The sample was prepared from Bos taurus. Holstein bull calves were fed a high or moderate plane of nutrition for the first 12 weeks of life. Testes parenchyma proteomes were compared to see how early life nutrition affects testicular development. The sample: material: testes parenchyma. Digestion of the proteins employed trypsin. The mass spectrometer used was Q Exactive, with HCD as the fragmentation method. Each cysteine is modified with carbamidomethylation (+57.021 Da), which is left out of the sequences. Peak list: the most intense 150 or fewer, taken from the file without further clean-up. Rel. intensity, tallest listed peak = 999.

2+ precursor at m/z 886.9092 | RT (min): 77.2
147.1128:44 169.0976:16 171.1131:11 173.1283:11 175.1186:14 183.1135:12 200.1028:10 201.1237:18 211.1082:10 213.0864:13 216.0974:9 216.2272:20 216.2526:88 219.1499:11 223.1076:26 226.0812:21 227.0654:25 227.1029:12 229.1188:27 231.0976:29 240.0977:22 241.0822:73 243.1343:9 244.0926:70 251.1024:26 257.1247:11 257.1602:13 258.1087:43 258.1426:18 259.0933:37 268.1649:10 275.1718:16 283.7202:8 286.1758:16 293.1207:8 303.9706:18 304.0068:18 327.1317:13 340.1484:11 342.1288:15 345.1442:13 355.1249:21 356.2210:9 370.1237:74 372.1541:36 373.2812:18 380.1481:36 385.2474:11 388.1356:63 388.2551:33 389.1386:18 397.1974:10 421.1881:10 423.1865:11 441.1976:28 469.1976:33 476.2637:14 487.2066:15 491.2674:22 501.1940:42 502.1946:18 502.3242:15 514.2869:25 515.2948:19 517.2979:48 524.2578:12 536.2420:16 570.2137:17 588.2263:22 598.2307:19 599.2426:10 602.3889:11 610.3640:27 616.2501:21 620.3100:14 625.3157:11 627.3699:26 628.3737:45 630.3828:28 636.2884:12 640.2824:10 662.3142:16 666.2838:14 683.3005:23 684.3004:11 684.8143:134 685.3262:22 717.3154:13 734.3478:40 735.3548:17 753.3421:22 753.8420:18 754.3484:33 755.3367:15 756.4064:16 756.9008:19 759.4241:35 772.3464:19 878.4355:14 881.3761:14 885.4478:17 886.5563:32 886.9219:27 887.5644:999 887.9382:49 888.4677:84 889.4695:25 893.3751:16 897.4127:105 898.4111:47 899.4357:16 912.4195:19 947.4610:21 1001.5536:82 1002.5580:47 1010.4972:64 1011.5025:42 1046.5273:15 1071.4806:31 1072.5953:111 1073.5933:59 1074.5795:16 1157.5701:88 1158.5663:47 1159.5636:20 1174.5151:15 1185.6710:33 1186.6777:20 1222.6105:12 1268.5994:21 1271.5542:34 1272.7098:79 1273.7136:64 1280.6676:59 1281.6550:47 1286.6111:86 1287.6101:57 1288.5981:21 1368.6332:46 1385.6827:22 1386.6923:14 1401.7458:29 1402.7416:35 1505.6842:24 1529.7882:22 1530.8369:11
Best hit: EEEVEFLYNENMVK (0.99)
Mods: none | Formula: C78H117N17O28S | Calculated mass: 1771.7975 Da | Mass error: +3.6 ppm | Precursor neutral mass: 1771.804 Da
Fragment ions: y_1 = 147.1128; a_2 = 231.0976; b_2-H2O = 241.0822; b_2 = 259.0933; b_3-H2O = 370.1237; b_3 = 388.1356; b_3 isotope = 389.1386; b_4-H2O = 469.1976; b_4 = 487.2066; y_4 = 491.2674; b_5-H2O = 598.2307; b_5 = 616.2501; y_5 = 620.3100; y_6-NH3 = 717.3154; y_6 = 734.3478; y_6 isotope = 735.3548; y_7 = 897.4127; y_7 isotope = 898.4111; y_8 = 1010.4972; y_8 isotope = 1011.5025; y_9 = 1157.5701; y_9 isotope = 1158.5663; y_9 2nd isotope = 1159.5636; y_10-H2O = 1268.5994; y_10 = 1286.6111; y_10 isotope = 1287.6101; y_11 = 1385.6827; y_11 isotope = 1386.6923
Apparently also in the isolation window: ENYPPDFSYADFGPR (2+), giving y_1 = 175.1186; b_2 = 244.0926; y_4 = 476.2637; y_8 = 912.4195; y_10 = 1174.5151; y_12 = 1368.6332